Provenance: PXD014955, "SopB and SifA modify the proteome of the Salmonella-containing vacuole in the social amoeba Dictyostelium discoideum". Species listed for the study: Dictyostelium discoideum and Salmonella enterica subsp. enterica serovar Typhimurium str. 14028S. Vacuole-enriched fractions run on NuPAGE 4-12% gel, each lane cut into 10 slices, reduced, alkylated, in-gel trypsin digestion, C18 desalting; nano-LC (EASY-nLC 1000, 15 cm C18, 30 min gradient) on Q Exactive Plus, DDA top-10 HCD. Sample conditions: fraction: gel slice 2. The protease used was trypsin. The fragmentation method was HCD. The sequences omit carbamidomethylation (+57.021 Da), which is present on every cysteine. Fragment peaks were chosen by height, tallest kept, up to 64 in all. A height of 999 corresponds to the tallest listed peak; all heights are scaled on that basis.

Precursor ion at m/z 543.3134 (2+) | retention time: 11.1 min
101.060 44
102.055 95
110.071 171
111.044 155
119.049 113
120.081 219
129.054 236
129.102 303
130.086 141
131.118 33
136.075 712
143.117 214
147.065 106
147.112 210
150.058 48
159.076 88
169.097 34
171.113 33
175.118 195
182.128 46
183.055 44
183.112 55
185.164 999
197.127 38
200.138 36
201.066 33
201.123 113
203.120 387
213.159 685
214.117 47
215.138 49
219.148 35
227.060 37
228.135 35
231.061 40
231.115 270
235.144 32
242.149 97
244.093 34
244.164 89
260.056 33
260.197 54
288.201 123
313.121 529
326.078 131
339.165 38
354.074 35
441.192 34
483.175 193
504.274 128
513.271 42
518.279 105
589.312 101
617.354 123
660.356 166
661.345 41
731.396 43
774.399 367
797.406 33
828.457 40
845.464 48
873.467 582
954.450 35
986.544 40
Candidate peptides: {"VLVNAAEELK": 0.99}
PTMs: none | Molecular formula: C48H84N12O16 | Monoisotopic mass: 1084.6128 Da | Explained intensity: 41% | Cleavages seen: 8 of 9 | Observed mass: 1084.612 Da
Labelled peaks: 147.112 [y1], 260.197 [y2], 518.279 [y4], 589.312 [y5], 660.356 [y6], 774.399 [y7], 873.467 [y8], 986.544 [y9], 213.159 [b2], 129.102 [y1-H2O], 130.086 [y1-NH3], 185.164 [a2], 102.055 [imm(E)]